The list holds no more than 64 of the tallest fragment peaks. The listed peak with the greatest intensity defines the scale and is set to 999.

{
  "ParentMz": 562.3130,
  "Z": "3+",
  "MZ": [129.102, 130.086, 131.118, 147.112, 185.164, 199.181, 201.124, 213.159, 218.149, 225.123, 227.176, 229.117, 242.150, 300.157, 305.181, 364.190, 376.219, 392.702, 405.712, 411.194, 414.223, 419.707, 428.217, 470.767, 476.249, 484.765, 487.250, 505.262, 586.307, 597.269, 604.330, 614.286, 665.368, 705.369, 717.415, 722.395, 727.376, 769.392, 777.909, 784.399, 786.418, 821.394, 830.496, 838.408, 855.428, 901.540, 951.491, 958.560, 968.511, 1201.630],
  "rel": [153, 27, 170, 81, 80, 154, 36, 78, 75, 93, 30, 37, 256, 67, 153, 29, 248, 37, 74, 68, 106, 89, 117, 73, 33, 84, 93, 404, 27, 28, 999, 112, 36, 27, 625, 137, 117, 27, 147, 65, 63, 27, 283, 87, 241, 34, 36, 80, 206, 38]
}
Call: LQNKDQGALIVEASAK
Posterior probability: 0.99
Runners-up: none found
Modified residues: none; Calculated mass: 1683.9155 Da; Cleavages seen: 15 of 15; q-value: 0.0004; Observed mass: 1683.917 Da; Residues the ladder does not order: none
Annotated peaks: y(1)-H2O = 129.10, y(1)-NH3 = 130.09, y(1) = 147.11, internal IV-CO = 185.16, internal LI-CO = 199.18, y(2)-NH3 = 201.12, internal IV = 213.16, y(2) = 218.15, b(2)-NH3 = 225.12, internal LI = 227.18, internal VE = 229.12, b(2) = 242.15, b(5)++ = 300.16, y(3) = 305.18, b(6)++ = 364.19, y(4) = 376.22, b(7)++ = 392.70, b(8)-NH3++ = 419.71, b(8)++ = 428.22, b(9)-NH3++ = 476.25, b(9)++ = 484.77, y(5)-H2O = 487.25, y(5) = 505.26, y(6) = 604.33, y(13)++ = 665.37, y(7) = 717.42, y(14)++ = 722.40, b(6) = 727.38, y(15)-NH3++ = 777.91, b(7) = 784.40, y(15)++ = 786.42, y(8) = 830.50, b(8)-NH3 = 838.41, b(8) = 855.43, y(9) = 901.54, b(9)-NH3 = 951.49, y(10) = 958.56, b(9) = 968.51, y(12) = 1201.63

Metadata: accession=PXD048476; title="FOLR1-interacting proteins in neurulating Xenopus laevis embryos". The biological source of the sample is Xenopus laevis. Protease: trypsin. The measurements were made on Q Exactive.